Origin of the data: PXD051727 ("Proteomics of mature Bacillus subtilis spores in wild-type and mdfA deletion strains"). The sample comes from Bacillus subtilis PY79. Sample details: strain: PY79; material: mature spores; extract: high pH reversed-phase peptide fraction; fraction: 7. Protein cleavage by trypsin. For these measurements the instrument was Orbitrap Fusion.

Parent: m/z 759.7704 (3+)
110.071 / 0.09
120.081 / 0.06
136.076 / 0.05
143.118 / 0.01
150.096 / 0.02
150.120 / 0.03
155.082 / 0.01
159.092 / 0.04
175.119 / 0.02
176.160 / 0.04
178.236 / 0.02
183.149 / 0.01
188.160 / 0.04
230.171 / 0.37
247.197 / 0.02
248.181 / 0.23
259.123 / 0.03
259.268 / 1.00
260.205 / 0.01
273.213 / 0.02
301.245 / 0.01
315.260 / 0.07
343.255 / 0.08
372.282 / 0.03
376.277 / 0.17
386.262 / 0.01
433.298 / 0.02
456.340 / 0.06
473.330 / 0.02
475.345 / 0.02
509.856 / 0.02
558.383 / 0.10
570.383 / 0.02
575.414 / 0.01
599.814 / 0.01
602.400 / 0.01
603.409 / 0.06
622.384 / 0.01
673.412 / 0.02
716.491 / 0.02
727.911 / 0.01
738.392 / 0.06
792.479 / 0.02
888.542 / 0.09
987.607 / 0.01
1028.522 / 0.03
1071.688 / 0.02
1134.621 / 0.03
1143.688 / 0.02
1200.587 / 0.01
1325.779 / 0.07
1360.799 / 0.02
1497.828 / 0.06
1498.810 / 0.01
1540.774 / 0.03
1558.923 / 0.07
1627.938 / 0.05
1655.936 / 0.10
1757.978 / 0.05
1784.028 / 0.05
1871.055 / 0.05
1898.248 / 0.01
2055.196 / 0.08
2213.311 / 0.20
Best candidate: (+229.16)-ILFIGDVVGSPGRDM(+15.99)VK(+229.16) (high)
Calculated mass: 2276.2968 Da
Precursor error: -3.3 ppm
From protein: 2',3'-cyclic-nucleotide 2'-phosphodiesterase (ymdB, O31775)
Organism: Bacillus subtilis
Neutral mass: 2276.289 Da
Order not shown by the fragments: G5-D6, V8-G9, S10-D14
Fragment matches: immonium F (120.081); intact tag (230.171); a1 (315.260); b1 (343.255); y1 (376.277); b2 (456.340); y2 (475.345); y3-CH4SO (558.383); a3 (575.414); b3 (603.409); y3 (622.384); y4-CH4SO (673.412); b4 (716.491); b6 (888.542); b7 (987.607); y8 (1134.621); y11-CH4SO (1325.779); y13-CH4SO (1497.828); a14 (1627.938); b14 (1655.936); y15-CH4SO (1757.978); y16-CH4SO (1871.055)